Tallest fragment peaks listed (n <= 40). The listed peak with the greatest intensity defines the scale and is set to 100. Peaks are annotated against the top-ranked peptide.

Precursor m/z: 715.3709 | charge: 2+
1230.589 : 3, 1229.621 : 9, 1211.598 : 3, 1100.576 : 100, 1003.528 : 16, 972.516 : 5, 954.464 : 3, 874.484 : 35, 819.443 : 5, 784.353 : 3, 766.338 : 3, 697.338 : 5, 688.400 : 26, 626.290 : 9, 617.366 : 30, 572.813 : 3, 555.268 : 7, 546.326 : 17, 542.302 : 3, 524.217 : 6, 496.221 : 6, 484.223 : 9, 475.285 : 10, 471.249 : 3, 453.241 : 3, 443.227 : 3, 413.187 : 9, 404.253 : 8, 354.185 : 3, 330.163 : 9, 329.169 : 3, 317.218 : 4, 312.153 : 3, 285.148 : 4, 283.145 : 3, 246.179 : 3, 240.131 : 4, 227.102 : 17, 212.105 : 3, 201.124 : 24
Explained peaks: y2+ +VK 246.18 | y3+ +A 317.22 | y4+ +S 404.25 | y5+ +A 475.29 | y6+ +A 546.33 | y7+ +A 617.37 | y8+ +A 688.40 | y9+ +W 874.48 | y10+ +E 1003.53 | y11+ +P 1100.58 | y12+ +E 1229.62 | b2+ +SL 201.12 | b3+ +E 330.16 | y12-H2O+ 1211.60 | b3-H2O+ 312.15 | int(EP) 227.10 | int(PEWA) 484.22 | int(PEWAAA) 626.29
Best candidate: SLEPEWAAAASAVK
Certainty: 0.99
Next best: none
Modifications: none; Elemental formula: C64H100N16O21; Calculated mass: 1428.7249 Da; Precursor error: +1.6 ppm; Backbone bonds with an ion: 11 of 13; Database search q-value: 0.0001; Observed mass: 1428.727 Da; Order taken from the database: S1-L2, V13-K14

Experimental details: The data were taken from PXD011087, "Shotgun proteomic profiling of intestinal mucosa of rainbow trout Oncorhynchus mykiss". Taxon: Oncorhynchus mykiss. Rainbow trout were bath-exposed to Yersinia ruckeri biotype 1 (CSF007-82) or biotype 2 (A7959-11), or mock-exposed to sterile broth, and the posterior intestinal mucosa was sampled to profile proteome changes. Pools of three fish form three biological replicates per group; these runs are the information-dependent acquisition runs at 3 days post exposure. The sample: material: posterior intestinal mucosa; treatment: mock exposure (sterile tryptic soya broth); time: 3 days post exposure; extract: FASP tryptic digest. The proteins had been digested by trypsin. Instrument = TripleTOF 5600.